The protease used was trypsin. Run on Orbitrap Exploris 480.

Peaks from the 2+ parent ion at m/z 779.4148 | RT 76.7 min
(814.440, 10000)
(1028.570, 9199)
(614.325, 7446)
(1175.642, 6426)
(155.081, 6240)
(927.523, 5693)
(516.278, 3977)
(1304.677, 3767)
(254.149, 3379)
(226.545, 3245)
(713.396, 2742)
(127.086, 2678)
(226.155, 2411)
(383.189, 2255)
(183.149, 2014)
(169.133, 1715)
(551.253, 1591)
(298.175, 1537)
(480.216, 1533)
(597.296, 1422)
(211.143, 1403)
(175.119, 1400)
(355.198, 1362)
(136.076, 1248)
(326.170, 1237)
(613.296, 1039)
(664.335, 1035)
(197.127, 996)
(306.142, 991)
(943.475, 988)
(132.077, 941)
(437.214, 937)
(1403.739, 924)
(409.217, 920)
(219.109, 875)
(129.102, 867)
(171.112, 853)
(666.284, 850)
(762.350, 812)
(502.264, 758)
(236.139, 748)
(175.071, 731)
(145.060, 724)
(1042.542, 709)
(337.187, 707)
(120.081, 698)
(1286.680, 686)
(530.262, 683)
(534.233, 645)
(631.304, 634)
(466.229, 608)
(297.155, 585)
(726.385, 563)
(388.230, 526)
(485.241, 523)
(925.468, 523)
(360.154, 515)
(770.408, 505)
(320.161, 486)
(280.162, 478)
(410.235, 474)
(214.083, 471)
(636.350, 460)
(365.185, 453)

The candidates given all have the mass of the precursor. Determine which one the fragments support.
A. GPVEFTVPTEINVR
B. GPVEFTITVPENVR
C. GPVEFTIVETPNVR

Answer: B
Series b and y, matched ions: 12 for A, 15 for B and 13 for C.

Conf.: 99%
Annotated peaks:
m/z 120.081: imm(F)
m/z 127.086: a2
m/z 155.081: b2
m/z 169.133: int. PV-CO
m/z 175.119: y1
m/z 197.127: int. PV
m/z 226.155: a3
m/z 236.139: b3-H2O
m/z 254.149: b3
m/z 280.162: int. TVP-H2O
m/z 298.175: int. TVP
m/z 326.170: int. PVE
m/z 355.198: a4
m/z 365.185: b4-H2O
m/z 383.189: b4
m/z 388.230: y3
m/z 502.264: a5
m/z 530.262: b5
m/z 597.296: y5-NH3
m/z 613.296: b6-H2O
m/z 614.325: y5
m/z 631.304: b6
m/z 713.396: y6
m/z 726.385: b7-H2O
m/z 770.408: precursor-H2O++
m/z 814.440: y7
m/z 927.523: y8
m/z 1028.570: y9
m/z 1175.642: y10
m/z 1286.680: y11-H2O
m/z 1304.677: y11
m/z 1403.739: y12